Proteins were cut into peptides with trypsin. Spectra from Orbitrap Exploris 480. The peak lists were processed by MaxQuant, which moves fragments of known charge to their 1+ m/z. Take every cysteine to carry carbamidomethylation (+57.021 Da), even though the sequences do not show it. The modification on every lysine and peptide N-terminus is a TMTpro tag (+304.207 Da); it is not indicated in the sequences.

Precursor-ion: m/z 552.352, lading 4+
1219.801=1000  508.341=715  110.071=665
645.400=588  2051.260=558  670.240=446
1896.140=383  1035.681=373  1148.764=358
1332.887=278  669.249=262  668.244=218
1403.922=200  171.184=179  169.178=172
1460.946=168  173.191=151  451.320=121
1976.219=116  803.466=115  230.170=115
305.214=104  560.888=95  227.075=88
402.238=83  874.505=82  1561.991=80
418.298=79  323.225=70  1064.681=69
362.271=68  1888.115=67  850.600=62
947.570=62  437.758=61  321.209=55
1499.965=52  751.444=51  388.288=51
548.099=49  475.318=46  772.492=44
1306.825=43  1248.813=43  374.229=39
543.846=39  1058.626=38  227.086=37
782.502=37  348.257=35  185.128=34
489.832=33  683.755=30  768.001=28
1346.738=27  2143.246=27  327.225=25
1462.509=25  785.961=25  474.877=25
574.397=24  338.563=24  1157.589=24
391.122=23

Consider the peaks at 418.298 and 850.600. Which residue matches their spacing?
Spacing 432.302 -> lysine (K) with a TMTpro tag, residue mass 432.302.

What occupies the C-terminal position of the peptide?
Lysine, symbol K.

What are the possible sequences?
LKQGIAIAGTHGK 0.99

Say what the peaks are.
1219.801,b6
508.341,y2
110.071,immonium H
645.400,y3
1035.681,b4
1148.764,b5
1332.887,b7
1403.922,b8
1460.946,b9
451.320,y1
803.466,y5
305.214,whole tag
402.238,y5++
874.505,y6
1561.991,b10
418.298,b1
850.600,b2
437.758,y6++
548.099,precursor-NH3++++
772.492,b10-H2O++
1058.626,y8
185.128,int. IA
489.832,b3++